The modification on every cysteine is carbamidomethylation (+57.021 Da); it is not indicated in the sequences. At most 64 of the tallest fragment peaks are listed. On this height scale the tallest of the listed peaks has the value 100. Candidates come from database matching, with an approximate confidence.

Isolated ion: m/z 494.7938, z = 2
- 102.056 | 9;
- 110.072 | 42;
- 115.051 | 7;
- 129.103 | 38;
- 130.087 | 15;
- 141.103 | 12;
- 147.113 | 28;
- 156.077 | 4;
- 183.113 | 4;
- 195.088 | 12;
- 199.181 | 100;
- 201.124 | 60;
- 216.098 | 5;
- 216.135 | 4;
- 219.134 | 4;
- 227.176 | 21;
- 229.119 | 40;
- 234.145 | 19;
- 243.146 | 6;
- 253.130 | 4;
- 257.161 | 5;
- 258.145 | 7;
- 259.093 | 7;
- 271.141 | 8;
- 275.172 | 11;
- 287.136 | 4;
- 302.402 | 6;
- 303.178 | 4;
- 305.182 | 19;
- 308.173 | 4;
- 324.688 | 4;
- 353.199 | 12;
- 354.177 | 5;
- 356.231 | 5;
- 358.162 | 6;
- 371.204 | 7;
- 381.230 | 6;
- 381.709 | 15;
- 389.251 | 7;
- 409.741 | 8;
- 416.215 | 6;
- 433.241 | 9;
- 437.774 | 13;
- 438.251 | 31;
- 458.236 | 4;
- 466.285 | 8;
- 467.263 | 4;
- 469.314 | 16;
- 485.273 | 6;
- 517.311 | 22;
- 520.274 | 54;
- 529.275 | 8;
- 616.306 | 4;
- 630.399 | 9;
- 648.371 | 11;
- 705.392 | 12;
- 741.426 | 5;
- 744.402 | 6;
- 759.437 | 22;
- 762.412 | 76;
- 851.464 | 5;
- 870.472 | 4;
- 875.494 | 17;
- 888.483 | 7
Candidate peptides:
- LLK[GG]SQASK: high, 99%
Calculated monoisotopic mass: 987.5713 Da | Mass error: +1.8 ppm | Bonds covered: 7 of 7 | From protein: Meiosis regulator and mRNA stability factor 1 (MARF1, Q9Y4F3) | Species: Homo sapiens | Precursor neutral mass: 987.573 Da | Residues the ladder does not order: none
Fragment assignments: y1-H2O = 129.103 | y1-NH3 = 130.087 | y1 = 147.113 | a2 = 199.181 | int. SQ = 216.098 | y2-H2O = 216.135 | b2 = 227.176 | y2 = 234.145 | int. SQA = 287.136 | y3 = 305.182 | int. LK[GG] = 356.231 | y6 2+ = 381.709 | y4-NH3 = 416.215 | y4 = 433.241 | y7 2+ = 438.251 | int. K[GG]SQ = 458.236 | b3 = 469.314 | y5 = 520.274 | int. K[GG]SQA = 529.275 | y6-H2O = 744.402 | y6 = 762.412 | y7 = 875.494

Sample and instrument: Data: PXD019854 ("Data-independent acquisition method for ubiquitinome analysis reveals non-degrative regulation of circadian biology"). Organism: Homo sapiens. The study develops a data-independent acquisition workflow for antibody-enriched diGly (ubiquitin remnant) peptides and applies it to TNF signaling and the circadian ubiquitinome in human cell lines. Proteolysis: trypsin. These are HCD spectra acquired on Q Exactive.